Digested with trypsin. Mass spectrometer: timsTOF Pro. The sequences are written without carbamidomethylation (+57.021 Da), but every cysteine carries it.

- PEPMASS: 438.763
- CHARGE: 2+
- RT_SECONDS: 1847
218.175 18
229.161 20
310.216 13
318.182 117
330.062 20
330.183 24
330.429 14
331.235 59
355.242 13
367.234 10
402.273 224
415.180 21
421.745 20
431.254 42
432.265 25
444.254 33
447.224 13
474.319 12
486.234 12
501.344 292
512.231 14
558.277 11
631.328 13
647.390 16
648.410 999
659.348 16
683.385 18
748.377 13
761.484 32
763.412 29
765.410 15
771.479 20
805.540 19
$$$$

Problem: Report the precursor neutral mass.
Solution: First m/z − 1.00728, then × 2: 875.511 Da.

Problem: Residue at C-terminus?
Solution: K, lysine.

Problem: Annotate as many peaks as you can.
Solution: int FVA = 318.182; y3+ = 331.235; y4+ = 402.273; y5+ = 501.344; y6+ = 648.410

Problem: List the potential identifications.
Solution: DLFVAIAK (99%)

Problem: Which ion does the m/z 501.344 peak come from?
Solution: The ion at m/z 501.344 is y5+, corresponding to the last 5 residues (VAIAK), charge 1+.